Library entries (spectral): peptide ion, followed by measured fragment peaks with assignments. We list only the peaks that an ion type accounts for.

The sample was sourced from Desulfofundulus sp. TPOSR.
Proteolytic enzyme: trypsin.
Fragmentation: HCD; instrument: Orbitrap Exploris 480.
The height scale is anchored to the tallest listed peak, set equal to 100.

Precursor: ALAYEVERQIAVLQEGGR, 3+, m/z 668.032
101.071 (rel. 6) (imm. Q); 136.076 (rel. 7) (imm. Y); 157.134 (rel. 46) (a2); 175.119 (rel. 4) (y1); 185.129 (rel. 39) (b2)
207.113 (rel. 4) (int AY-28); 235.109 (rel. 3) (int AY); 256.166 (rel. 16) (b3); 289.163 (rel. 9) (y3); 418.206 (rel. 10) (y4)
529.238 (rel. 5) (y5-17); 530.778 (rel. 9) (b9^2); 546.264 (rel. 20) (y5); 587.317 (rel. 3) (b10^2); 613.855 (rel. 6) (y11^2)
642.325 (rel. 2) (y6-17); 659.349 (rel. 23) (y6); 678.377 (rel. 8) (y12^2); 727.910 (rel. 20) (y13^2); 758.418 (rel. 21) (y7)
783.420 (rel. 3) (y14-18^2); 783.926 (rel. 5) (y14-18^2+i); 792.432 (rel. 32) (y14^2); 829.456 (rel. 22) (y8); 873.965 (rel. 52) (y15^2)
900.479 (rel. 4) (y16-18^2); 900.972 (rel. 5) (y16-17^2); 909.483 (rel. 100) (y16^2); 932.487 (rel. 5) (b8); 942.539 (rel. 3) (y9)
966.024 (rel. 2) (y17^2); 1060.548 (rel. 16) (b9); 1070.597 (rel. 3) (y10); 1173.621 (rel. 2) (b10); 1244.669 (rel. 8) (b11)
1343.738 (rel. 4) (b12)
Probability: 0.99

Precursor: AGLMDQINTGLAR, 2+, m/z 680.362
101.071 (rel. 7) (a2); 104.054 (rel. 14) (imm. M); 175.121 (rel. 20) (y1); 242.151 (rel. 52) (b3); 244.093 (rel. 5) (int DQ)
246.158 (rel. 7) (y2); 359.239 (rel. 5) (y3); 375.136 (rel. 8) (int MDQ); 416.264 (rel. 13) (y4); 470.209 (rel. 6) (b5-18)
517.315 (rel. 13) (y5); 631.355 (rel. 58) (y6); 744.437 (rel. 43) (y7); 855.475 (rel. 11) (y8-17); 872.498 (rel. 40) (y8)
970.503 (rel. 12) (y9-17); 987.527 (rel. 100) (y9); 1118.562 (rel. 33) (y10)
Probability: 0.99

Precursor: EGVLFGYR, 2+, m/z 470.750
102.056 (rel. 6) (a1); 120.082 (rel. 9) (imm. F); 158.093 (rel. 3) (y1-17); 159.077 (rel. 4) (a2); 169.062 (rel. 6) (b2-18)
175.119 (rel. 17) (y1); 187.072 (rel. 22) (b2); 268.133 (rel. 6) (b3-18); 286.141 (rel. 11) (b3); 321.158 (rel. 2) (y2-17)
378.180 (rel. 5) (y3-17); 381.215 (rel. 7) (b4-18); 395.205 (rel. 58) (y3); 525.250 (rel. 4) (y4-17); 542.275 (rel. 100) (y4)
655.358 (rel. 58) (y5); 754.427 (rel. 7) (y6); 811.449 (rel. 6) (y7)
Probability: 0.90
Competing matches: EGVIFGYR (0.05)

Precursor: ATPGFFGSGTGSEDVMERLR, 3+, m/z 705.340
120.081 (rel. 21) (imm. F); 145.097 (rel. 12) (a2); 155.082 (rel. 32) (b2-18); 173.093 (rel. 10) (b2); 175.119 (rel. 7) (y1)
222.656 (rel. 3) (y3^2); 302.151 (rel. 26) (int PGF); 402.229 (rel. 10) (y6^2); 444.303 (rel. 3) (y3); 449.220 (rel. 6) (int PGFF)
456.232 (rel. 2) (b5-18); 459.747 (rel. 4) (y7^2); 506.245 (rel. 2) (int PGFFG); 646.813 (rel. 4) (y11^2); 647.979 (rel. 82) (y18^3)
675.332 (rel. 16) (y12^2); 687.363 (rel. 6) (y5-17); 699.344 (rel. 4) (precursor-18^3); 718.846 (rel. 22) (y13^2); 738.357 (rel. 4) (y14-18^2)
747.357 (rel. 100) (y14^2); 811.879 (rel. 4) (y15-18^2); 820.891 (rel. 90) (y15^2); 894.428 (rel. 32) (y16^2); 901.459 (rel. 2) (y7-17)
913.916 (rel. 3) (b18^2); 922.938 (rel. 64) (y17^2); 962.460 (rel. 3) (y18-18^2); 971.464 (rel. 52) (y18^2)
Probability: 0.99